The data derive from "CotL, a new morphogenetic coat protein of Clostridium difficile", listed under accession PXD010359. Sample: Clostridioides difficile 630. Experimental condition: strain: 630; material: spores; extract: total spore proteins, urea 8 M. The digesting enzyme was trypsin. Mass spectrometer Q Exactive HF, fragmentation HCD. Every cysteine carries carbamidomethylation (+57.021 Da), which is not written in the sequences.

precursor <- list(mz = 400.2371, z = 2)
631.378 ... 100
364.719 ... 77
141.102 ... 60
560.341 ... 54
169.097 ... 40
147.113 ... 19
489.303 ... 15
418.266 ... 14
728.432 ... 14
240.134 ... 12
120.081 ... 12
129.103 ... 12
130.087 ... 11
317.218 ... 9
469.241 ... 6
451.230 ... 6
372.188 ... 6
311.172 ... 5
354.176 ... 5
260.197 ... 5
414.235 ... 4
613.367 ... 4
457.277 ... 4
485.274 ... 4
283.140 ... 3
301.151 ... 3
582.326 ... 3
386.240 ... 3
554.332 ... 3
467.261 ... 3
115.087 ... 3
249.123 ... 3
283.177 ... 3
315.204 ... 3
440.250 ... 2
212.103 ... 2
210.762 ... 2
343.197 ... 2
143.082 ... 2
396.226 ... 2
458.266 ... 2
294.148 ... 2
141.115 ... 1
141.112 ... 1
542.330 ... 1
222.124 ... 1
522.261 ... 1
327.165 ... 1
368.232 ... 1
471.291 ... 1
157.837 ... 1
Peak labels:
115.09 internal AA-CO
129.10 y1-H2O
130.09 y1-NH3
141.10 a2
143.08 internal AA
147.11 y1
169.10 b2
222.12 b3-H2O
240.13 b3
260.20 y2
283.18 a4
301.15 internal AATG
311.17 b4
317.22 y3
343.20 internal ATGI
364.72 y8^2+
418.27 y4
469.24 internal PAAATG
471.29 y5-H2O
489.30 y5
542.33 y6-H2O
560.34 y6
613.37 y7-H2O
631.38 y7
728.43 y8
Hits:
  APAAATGIK | almost certain, 99%
Elemental formula: C35H62N10O11
Calculated mass: 798.4600 Da
Error: -0.4 ppm
Explained intensity: 85%
Cleavages seen: 8 of 8
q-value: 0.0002
Source protein: Ferredoxin/flavodoxin oxidoreductase,beta subunit (CD630_01170, Q18CK7)
Order not shown by the fragments: none